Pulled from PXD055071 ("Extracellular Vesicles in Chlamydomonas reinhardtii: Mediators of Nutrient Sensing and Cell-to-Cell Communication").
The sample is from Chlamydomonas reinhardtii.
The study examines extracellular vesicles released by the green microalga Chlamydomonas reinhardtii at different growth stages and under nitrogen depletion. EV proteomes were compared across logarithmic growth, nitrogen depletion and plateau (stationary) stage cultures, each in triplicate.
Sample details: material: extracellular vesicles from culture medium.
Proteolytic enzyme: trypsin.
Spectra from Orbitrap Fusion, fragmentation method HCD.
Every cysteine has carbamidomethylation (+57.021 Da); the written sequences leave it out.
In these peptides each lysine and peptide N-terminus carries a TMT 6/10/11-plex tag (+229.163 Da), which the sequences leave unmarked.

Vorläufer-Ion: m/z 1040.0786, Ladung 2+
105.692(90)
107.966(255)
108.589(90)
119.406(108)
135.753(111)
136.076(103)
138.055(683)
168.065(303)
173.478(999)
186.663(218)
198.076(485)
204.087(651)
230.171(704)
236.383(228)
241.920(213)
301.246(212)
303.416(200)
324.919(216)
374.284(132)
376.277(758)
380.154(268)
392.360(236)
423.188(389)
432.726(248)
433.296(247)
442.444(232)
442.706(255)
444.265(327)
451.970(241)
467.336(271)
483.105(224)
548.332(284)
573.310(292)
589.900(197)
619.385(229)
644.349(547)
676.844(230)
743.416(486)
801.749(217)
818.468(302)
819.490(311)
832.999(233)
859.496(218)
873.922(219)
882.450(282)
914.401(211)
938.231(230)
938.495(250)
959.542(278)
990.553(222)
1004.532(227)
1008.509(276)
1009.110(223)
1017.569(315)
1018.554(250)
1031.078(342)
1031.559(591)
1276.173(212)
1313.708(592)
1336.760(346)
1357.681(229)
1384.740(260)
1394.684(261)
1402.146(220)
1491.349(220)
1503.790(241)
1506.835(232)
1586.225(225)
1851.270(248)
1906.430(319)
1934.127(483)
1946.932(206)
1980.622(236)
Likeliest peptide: VDEAVTAFNNNVLSK
Conf.: confident
Alternative assignments: none
PTMs: only the fixed ones
Theoretical neutral mass: 2078.1414 Da
Matched intensity: 25%
Bond coverage: 7 of 14
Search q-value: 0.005
Source protein: Reticulon-like protein (CHLRE_06g308950v5, A0A2K3DRI8)
Position in protein: 182-196
Explained peaks: y1 +K 376.277, y7 1017.569, y10 +TAF 1336.760, y12 +AV 1506.835, b2 +VD 444.265, b3 +E 573.310, b4 +A 644.349, b5 +V 743.416, b12 1503.790, a1 301.246, p-H2O^2 1031.078, p-NH3^2 1031.559, cleaved tag 230.171